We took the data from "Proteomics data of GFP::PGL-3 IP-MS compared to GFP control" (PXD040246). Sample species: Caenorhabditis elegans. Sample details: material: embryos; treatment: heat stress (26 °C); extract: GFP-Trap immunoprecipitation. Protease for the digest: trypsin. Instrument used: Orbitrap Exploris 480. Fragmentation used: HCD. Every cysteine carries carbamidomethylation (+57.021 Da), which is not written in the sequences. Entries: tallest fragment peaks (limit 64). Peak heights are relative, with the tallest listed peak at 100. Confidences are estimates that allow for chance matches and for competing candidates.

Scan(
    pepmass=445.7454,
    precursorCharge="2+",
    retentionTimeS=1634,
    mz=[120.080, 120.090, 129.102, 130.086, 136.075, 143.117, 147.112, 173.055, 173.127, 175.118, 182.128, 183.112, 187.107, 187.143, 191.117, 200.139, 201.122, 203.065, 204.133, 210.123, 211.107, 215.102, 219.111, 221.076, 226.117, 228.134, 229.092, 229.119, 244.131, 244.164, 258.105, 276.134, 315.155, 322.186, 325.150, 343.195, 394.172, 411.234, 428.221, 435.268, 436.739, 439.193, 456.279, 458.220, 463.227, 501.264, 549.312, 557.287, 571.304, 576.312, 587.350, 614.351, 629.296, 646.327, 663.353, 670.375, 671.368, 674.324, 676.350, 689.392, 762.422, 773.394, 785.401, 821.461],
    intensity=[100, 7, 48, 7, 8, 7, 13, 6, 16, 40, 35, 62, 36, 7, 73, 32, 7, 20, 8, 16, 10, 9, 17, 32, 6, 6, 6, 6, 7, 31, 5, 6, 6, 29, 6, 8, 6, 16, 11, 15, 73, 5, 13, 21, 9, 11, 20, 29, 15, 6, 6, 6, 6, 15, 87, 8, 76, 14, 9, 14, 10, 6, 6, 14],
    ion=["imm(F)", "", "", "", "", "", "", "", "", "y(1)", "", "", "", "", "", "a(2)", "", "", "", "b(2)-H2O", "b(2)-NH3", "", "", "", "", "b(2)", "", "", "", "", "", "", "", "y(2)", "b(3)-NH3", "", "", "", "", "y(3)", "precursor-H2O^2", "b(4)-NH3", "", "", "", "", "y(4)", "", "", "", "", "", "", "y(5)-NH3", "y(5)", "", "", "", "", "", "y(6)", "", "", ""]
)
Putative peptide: QVNNLFR
Confidence: high
PTMs: none
Chemical formula: C39H63N13O11
Mass error: -0.8 ppm
Explained intensity: 37%
Cleavages seen: 6 of 6
Taxon: Caenorhabditis elegans
Precursor neutral mass: 889.476 Da